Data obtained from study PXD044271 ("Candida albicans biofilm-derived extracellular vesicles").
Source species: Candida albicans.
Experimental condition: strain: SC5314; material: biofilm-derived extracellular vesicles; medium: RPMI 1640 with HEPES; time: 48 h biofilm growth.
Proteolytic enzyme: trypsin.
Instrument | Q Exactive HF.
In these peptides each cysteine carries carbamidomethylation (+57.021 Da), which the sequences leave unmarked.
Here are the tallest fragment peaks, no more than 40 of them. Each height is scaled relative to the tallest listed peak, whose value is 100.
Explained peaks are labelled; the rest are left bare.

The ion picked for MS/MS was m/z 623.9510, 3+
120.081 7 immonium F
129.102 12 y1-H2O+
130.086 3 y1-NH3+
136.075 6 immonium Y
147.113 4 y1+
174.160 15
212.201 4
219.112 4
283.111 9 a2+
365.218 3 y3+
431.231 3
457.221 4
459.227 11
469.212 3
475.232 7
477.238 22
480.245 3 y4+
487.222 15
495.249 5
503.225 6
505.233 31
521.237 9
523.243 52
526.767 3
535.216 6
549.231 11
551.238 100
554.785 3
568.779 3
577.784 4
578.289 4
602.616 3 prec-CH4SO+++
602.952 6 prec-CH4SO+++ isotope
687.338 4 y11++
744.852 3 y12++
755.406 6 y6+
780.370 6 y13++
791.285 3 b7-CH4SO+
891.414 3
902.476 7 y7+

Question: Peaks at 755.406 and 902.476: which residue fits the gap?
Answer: The gap amounts to 147.070; the matching residue is phenylalanine (F) at residue mass 147.068.

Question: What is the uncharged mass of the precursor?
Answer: 1868.831 Da = 3 × (m/z − 1.00728).

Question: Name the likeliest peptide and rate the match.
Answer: M[Oxidation]YADDQDLFFKDFAK [99%]

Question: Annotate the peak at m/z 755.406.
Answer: That's y6+ at m/z 755.406, in other words the last 6 residues (FKDFAK), charge 1+.

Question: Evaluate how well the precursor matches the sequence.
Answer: m/z calculated: 623.9503. Resulting error: +1.1 ppm.

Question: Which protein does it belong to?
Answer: Cytochrome c peroxidase, mitochondrial (CCP1, Q5AEN1), residues 322 to 336.